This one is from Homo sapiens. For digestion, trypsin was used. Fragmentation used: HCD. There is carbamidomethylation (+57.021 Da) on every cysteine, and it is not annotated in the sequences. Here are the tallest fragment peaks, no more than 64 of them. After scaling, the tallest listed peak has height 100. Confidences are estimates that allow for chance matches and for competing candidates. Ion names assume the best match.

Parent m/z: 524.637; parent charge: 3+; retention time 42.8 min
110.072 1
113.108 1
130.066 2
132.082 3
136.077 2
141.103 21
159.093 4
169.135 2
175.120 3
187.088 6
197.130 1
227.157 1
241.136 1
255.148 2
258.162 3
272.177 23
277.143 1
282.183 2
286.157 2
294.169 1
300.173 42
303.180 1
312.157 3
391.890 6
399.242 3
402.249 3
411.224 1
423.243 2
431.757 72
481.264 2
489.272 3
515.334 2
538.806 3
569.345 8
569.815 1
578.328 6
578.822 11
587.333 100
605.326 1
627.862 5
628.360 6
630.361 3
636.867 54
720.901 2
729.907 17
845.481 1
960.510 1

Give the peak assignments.
ion	m/z
y1 +R	175.120
y5	569.345
y7 2+ +HR	431.757
y8 2+ +D	489.272
y9 2+ +V	538.806
y10 2+ +P	587.333
y10 3+	391.890
y11 2+ +V	636.867
y12 2+ +W	729.907
b2 +IW	300.173
b3 +V	399.242
y2-NH3	255.148
y7-NH3	845.481
y7-NH3 2+	423.243
y8-NH3	960.510
y10-H2O 2+	578.328
y10-NH3 2+	578.822
y11-H2O 2+	627.862
y11-NH3 2+	628.360
y12-H2O 2+	720.901
a2	272.177
int. VP-CO	169.135
int. VP	197.130
int. WV-CO	258.162
int. WV	286.157
int. HR	294.169
int. PVD	312.157
int. VPVD	411.224
imm H	110.072
imm W	159.093

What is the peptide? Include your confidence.
  IWVPVDHRPSLPR - 99%